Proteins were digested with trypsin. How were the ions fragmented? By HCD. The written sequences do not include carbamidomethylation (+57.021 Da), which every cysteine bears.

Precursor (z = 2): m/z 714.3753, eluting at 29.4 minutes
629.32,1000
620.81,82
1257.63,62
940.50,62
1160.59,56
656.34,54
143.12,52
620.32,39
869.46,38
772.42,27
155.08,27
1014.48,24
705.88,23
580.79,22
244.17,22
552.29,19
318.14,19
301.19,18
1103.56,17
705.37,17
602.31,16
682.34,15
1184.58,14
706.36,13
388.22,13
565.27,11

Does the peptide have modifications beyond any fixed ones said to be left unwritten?
No, none.

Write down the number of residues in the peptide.
15 residues in total.

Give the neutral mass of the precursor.
1426.736 Da, which is the difference m/z − 1.00728 multiplied by 2.

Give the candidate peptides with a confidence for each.
GLPGYAGRPGNSGPK (confident)

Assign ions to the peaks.
y2 244.17 | y3 301.19 | y4 388.22 | y7 656.34 | y10 940.50 | y11 1103.56 | y11++ 552.29 | y12 1160.59 | y12++ 580.79 | y13 1257.63 | y13++ 629.32 | b8 772.42 | b9 869.46 | b13 1184.58 | y13-H2O++ 620.32 | y13-NH3++ 620.81 | a2 143.12 | p-H2O++ 705.37 | int(PG) 155.08 | int(PGY) 318.14 | int(PGYAGR) 602.31

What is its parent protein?
Macrophage scavenger receptor types I and II (MSR1, P21757), residues 318 to 332.

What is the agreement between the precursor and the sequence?
Theoretical m/z 714.3731; mass error +3.0 ppm.